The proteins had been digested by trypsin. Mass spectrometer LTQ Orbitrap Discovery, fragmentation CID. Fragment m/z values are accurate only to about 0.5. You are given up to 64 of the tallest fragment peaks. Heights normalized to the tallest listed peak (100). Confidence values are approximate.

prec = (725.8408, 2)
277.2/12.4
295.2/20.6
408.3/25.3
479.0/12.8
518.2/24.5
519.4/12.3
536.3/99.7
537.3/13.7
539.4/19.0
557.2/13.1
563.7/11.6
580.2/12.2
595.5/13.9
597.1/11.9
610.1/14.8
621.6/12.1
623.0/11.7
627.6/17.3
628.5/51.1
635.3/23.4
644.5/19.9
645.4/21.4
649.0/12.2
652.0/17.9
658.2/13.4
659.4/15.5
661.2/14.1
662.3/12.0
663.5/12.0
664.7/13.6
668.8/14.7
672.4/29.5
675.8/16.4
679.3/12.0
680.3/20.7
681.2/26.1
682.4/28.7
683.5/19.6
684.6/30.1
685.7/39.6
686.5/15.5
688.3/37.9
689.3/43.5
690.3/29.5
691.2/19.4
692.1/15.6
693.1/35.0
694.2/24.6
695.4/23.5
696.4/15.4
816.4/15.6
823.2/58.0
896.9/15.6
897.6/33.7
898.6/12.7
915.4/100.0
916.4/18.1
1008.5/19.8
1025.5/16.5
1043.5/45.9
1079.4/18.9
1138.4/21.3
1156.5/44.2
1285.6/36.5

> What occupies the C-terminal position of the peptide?
M = methionine.

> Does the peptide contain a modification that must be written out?
Yes, the peptide is modified: oxidation on M14.

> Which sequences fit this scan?
LEEAGGATSVQIEM[+15.9949] 99%

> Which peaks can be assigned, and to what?
295.2 is y_2 | 408.3 is y_3 | 536.3 is y_4 | 635.3 is y_5 | 823.2 is y_7 | 1008.5 is y_10 | 1079.4 is y_11 | 557.2 is b_6 | 628.5 is b_7 | 816.4 is b_9 | 915.4 is b_10 | 1043.5 is b_11 | 1156.5 is b_12 | 1285.6 is b_13 | 518.2 is y_4-H2O | 610.1 is b_7-H2O | 1025.5 is b_11-H2O | 1138.4 is b_12-H2O | 537.3 is y_4 iso1 | 916.4 is b_10 iso1

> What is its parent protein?
Myosin-6 (Myh6, Q02566), residues 1152 to 1165 (shared; other genes: 1).

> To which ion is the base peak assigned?
The ion observed at m/z 915.4 is b_10. It represents the first 10 residues (LEEAGGATSV), charge 1+.

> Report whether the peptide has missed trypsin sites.
It has none.